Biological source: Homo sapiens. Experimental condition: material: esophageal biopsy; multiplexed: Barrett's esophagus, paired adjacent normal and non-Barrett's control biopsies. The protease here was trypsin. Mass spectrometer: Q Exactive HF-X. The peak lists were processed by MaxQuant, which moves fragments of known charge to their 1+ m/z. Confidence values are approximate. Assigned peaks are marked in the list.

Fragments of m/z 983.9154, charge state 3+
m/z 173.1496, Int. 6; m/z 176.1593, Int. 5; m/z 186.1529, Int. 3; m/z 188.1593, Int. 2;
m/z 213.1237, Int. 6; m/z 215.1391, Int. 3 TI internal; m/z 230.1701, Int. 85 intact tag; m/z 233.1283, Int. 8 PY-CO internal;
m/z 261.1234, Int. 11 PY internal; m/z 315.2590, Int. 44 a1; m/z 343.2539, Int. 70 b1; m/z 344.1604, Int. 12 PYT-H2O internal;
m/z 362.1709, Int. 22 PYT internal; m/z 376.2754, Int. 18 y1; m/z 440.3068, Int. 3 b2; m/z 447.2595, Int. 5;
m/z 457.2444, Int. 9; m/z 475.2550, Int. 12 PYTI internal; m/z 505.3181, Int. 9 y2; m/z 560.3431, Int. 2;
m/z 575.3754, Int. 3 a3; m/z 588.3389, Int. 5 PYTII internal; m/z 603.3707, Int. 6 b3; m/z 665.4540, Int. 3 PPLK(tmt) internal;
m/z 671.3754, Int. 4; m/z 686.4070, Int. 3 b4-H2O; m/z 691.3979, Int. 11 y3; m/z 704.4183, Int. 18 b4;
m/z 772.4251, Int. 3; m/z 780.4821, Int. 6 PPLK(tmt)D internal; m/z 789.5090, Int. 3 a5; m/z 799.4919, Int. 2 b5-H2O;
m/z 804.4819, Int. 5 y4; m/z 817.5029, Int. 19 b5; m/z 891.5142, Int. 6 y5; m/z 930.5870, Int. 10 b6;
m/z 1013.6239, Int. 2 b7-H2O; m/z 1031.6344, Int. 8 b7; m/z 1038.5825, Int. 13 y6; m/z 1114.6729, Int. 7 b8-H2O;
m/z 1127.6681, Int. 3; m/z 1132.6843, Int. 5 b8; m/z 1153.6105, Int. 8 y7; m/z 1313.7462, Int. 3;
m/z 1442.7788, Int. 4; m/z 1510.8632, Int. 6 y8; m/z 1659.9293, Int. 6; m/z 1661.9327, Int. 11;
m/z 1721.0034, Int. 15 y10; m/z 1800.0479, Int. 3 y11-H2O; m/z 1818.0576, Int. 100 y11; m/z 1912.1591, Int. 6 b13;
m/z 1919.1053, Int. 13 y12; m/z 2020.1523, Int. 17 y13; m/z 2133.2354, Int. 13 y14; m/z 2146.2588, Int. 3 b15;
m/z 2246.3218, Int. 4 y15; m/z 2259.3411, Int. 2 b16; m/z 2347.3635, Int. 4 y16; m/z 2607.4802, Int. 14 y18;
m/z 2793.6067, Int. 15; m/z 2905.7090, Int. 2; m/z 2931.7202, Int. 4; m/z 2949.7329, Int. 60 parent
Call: (tmt)-LPYTIITTPPLK(tmt)DFSLWEK(tmt)
Probability correct: 99%
Modifications: a TMT 6/10/11-plex tag on the N-terminus, a TMT 6/10/11-plex tag on K12 and a TMT 6/10/11-plex tag on K19 | Calculated monoisotopic mass: 2948.7236 Da | Precursor mass error: +0.3 ppm | Cleavages seen: 17 of 18 | Source protein: Apolipoprotein B-100 (APOB, P04114) | Protein positions: 3137-3155 | Protein's organism: Homo sapiens | Precursor neutral mass: 2948.724 Da